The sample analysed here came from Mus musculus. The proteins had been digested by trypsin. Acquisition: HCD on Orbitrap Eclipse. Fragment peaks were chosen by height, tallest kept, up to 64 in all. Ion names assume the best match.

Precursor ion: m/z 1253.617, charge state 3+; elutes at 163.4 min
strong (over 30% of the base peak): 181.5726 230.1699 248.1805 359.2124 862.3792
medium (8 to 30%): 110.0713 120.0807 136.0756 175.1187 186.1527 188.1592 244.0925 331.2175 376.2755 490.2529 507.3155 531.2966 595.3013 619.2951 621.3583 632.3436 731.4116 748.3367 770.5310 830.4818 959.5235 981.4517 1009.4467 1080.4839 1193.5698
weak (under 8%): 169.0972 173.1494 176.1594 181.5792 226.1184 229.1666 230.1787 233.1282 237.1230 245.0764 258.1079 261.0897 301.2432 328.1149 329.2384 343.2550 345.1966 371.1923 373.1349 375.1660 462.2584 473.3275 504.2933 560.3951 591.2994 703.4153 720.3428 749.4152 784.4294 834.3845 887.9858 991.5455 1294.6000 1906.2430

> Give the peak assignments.
* 376.2755 = y1
* 507.3155 = y2
* 621.3583 = y3
* 749.4152 = y4
* 991.5455 = y6
* 887.9858 = y13++
* 359.2124 = b1
* 490.2529 = b2
* 619.2951 = b3
* 748.3367 = b4
* 862.3792 = b5
* 1009.4467 = b6
* 1080.4839 = b7
* 1193.5698 = b8
* 331.2175 = a1
* 462.2584 = a2
* 591.2994 = a3
* 720.3428 = a4
* 834.3845 = a5
* 981.4517 = a6
* 244.0925 = internal EN
* 245.0764 = internal DE
* 261.0897 = internal ME
* 371.1923 = internal EIQ
* 373.1349 = internal EEN
* 120.0807 = Imm-F
* 136.0756 = Imm-Y
* 230.1699 = cleaved tag

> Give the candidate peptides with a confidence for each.
(+229.16)-EMEENFALEAANYQDTIGRLQDEIQNMK(+229.16)
Estimated probability: 0.99

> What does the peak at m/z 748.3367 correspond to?
The ion b4 gives the peak at m/z 748.3367; it corresponds to the first 4 residues (EMEE), charge 1+.

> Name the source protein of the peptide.
Vimentin (Vim, P20152), residues 346 to 373.

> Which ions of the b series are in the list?
b1, b2, b3, b4, b5, b6, b7 and b8.

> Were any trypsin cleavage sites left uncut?
1; cleavage was missed after R19.